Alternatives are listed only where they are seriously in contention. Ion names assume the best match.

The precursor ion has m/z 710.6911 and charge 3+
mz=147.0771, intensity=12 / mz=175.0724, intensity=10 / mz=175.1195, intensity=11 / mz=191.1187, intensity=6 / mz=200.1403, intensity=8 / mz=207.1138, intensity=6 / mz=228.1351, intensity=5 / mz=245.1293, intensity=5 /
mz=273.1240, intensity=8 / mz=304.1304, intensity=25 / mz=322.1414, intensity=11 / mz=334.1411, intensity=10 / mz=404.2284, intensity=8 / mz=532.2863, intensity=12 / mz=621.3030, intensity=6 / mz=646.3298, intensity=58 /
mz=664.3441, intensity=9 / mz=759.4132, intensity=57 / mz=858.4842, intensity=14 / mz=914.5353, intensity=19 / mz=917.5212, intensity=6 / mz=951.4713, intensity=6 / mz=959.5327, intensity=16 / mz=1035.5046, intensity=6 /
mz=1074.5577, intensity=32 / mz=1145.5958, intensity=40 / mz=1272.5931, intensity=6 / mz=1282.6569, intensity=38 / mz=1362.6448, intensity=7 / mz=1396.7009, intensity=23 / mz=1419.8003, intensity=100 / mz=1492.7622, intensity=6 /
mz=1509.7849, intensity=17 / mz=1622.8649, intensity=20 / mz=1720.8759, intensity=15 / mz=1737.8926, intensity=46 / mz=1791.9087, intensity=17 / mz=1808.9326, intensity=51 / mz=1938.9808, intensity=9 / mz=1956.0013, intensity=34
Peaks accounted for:
  147.0771 a_2
  175.0724 b_2
  175.1195 y_1
  200.1403 LN-CO internal
  228.1351 LN internal
  304.1304 b_3-H2O
  322.1414 b_3
  334.1411 FAD internal
  404.2284 y_3
  532.2863 y_4
  646.3298 y_5
  759.4132 y_6
  858.4842 y_7
  959.5327 y_8
  1074.5577 y_9
  1145.5958 y_10
  1272.5931 b_12
  1282.6569 y_11
  1396.7009 y_12
  1492.7622 y_13-NH3
  1509.7849 y_13
  1622.8649 y_14
  1720.8759 y_15-NH3
  1737.8926 y_15
  1791.9087 y_16-NH3
  1808.9326 y_16
  1938.9808 y_17-NH3
  1956.0013 y_17
Candidate: SSFADILNHADTVINQQTR (99%)
PTMs: none
Chemical formula: C90H144N28O32
Theoretical neutral mass: 2129.0501 Da
Intensity explained: 77%
Backbone bonds with an ion: 16 of 18
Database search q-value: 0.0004
Neutral mass: 2129.051 Da
Order not fixed by the main ion series: Q17-T18

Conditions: Sample source (organism): Enterobacter cloacae. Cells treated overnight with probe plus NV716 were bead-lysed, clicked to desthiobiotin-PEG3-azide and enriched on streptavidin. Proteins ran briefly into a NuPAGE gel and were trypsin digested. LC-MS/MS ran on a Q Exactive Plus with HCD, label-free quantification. Recorded for this sample: strain: ATCC 23355; material: cell lysate; extract: streptavidin enrichment of click-labelled proteins. Proteins were proteolysed with trypsin. Mass spectrometer used: Q Exactive Plus. Peaks come from MaxQuant's processed lists, in which most multiply charged fragments are given as 1+.